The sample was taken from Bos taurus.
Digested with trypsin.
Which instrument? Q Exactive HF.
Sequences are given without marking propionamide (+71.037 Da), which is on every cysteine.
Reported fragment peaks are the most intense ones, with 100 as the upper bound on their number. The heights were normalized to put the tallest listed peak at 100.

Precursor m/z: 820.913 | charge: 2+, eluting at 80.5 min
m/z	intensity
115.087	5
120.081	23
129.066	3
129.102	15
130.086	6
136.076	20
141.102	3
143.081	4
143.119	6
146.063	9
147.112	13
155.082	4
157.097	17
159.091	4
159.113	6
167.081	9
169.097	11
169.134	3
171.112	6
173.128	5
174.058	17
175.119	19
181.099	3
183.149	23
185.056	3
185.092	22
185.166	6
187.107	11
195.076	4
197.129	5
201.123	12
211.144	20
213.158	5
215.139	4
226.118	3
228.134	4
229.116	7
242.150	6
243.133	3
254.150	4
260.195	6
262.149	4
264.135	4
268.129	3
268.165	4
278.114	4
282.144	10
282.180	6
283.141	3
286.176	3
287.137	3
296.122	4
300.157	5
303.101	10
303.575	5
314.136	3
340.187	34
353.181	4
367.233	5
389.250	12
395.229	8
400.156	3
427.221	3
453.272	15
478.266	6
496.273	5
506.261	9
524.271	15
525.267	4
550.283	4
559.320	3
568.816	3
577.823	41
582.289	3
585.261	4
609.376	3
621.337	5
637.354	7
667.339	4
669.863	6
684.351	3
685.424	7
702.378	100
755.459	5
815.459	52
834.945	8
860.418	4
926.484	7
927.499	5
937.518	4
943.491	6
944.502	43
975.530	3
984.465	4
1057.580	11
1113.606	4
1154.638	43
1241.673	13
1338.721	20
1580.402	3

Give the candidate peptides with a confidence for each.
1. (ac)-MEPSPLELPTDTLR, probability 0.99

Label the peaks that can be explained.
146.063 a1, 157.097 internal PS-CO, 167.081 internal PS-H2O, 174.058 b1, 175.119 y1, 183.149 internal PL-CO, 185.092 internal PS, 197.129 internal TL-H2O, 211.144 internal PL, 215.139 internal TL, 243.133 internal LE, 264.135 internal PSP-H2O, 282.144 internal PSP, 296.122 internal EPS-H2O, 303.101 b2, 314.136 internal EPS, 340.187 internal PLE, 389.250 y3, 395.229 internal PSPL, 400.156 b3, 453.272 internal PLEL, 524.271 internal PSPLE, 568.816 y10-H2O++, 577.823 y10++, 621.337 y11++, 637.354 internal PSPLEL, 669.863 y12++, 702.378 y6, 815.459 y7, 926.484 y8-H2O, 944.502 y8, 1057.580 y9, 1154.638 y10, 1241.673 y11, 1338.721 y12

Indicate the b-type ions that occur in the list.
b1, b2 and b3.